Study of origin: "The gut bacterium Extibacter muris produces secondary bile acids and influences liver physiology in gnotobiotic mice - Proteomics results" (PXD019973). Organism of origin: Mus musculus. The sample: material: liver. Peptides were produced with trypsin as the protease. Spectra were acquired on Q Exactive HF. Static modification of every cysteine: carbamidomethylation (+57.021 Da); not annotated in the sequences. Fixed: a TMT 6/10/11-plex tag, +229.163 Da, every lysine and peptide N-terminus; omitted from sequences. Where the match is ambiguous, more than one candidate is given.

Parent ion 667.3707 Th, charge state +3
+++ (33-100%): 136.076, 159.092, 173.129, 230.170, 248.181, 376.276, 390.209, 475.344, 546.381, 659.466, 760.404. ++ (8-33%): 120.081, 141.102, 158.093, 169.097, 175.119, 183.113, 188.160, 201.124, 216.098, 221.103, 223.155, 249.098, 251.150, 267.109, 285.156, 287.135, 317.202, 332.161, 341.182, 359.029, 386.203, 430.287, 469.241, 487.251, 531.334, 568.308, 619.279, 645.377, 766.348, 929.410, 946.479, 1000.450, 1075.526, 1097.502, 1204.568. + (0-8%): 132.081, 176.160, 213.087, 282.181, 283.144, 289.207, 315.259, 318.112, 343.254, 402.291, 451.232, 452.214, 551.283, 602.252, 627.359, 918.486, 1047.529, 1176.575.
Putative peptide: SLTNDWEEHLAVK - fairly high
Mods: only the fixed ones | Chemical formula: C84[13C]8H144N20[15N]2O27 | Monoisotopic mass: 1999.0780 Da | Explained intensity: 48% | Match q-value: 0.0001 | Source protein: Heat shock protein HSP 90-alpha (Hsp90aa1, P07901) | Taxon: Mus musculus | Residues the ladder does not order: none
Fragment ions:
- 159.09: imm(W)
- 230.17: whole tag
- 289.21: a1
- 317.20: b1
- 376.28: y1
- 402.29: a2
- 430.29: b2
- 451.23: internal EHLA
- 475.34: y2
- 531.33: b3
- 546.38: y3
- 645.38: b4
- 659.47: y4
- 760.40: b5
- 918.49: a6
- 946.48: b6
- 1047.53: a7
- 1075.53: b7
- 1176.58: a8
- 1204.57: b8